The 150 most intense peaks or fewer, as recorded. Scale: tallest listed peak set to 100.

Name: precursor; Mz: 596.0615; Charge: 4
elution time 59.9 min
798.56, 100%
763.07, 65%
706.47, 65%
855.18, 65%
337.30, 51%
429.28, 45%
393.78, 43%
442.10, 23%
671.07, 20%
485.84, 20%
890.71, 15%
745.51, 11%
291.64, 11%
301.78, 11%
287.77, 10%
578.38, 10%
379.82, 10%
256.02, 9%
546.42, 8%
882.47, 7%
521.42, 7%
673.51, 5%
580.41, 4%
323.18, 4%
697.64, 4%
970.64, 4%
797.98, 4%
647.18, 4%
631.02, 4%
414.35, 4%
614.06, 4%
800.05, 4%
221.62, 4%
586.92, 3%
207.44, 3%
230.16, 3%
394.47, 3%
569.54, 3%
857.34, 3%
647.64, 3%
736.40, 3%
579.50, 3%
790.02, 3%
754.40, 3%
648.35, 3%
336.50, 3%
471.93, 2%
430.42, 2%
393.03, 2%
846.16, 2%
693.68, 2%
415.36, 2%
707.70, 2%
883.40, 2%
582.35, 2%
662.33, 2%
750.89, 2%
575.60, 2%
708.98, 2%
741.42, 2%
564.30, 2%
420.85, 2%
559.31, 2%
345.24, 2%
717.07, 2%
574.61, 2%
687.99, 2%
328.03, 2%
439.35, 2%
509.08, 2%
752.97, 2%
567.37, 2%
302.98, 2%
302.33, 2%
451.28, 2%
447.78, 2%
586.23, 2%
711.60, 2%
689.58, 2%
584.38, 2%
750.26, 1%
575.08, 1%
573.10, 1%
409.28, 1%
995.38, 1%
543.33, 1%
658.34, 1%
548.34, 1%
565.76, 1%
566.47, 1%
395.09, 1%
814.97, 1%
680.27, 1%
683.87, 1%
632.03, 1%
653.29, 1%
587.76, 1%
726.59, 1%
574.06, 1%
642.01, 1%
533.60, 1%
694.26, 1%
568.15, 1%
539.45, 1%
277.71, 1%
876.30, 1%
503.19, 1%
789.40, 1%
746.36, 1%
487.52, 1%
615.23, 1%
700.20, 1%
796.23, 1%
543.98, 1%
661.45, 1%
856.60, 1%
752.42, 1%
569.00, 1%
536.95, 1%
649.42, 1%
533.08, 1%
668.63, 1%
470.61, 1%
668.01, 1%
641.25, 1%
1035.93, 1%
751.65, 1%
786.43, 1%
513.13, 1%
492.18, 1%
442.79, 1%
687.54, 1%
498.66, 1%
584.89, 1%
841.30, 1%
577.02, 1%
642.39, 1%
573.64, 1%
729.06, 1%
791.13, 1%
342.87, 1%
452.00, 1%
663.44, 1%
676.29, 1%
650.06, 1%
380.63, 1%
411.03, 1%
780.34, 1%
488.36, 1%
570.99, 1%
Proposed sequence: (tmtpro)-HC(cam)ALALANC(cam)ALHGGQTVQR, 0.99
Formula: C93[13C]7H166N32[15N]2O29S2; Bonds covered: 9 of 18; Observed mass: 2380.217 Da
Explained peaks: 301.78 = b2++, 337.30 = b3++, 393.78 = b4++, 414.35 = a1, 429.28 = b5++, 485.84 = b6++, 578.38 = b8++, 614.06 = y11++, 671.07 = y12++, 673.51 = b3, 706.47 = y13++, 745.51 = y7, 746.36 = y7 M+1, 763.07 = y14++, 798.56 = y15++, 855.18 = y16++, 882.47 = y8, 883.40 = y8 M+1, 890.71 = y17++

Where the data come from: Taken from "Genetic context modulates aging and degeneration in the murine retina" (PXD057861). The sample derives from Mus musculus. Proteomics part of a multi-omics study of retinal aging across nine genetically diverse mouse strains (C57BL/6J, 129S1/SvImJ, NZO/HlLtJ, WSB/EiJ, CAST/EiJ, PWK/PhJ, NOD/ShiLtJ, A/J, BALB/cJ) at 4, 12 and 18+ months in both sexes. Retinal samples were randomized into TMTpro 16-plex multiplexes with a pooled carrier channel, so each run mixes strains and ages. The protein sample was treated with trypsin for digestion. Setup: Orbitrap Eclipse, CID. MS2 resolution: low (0.5 m/z tolerance).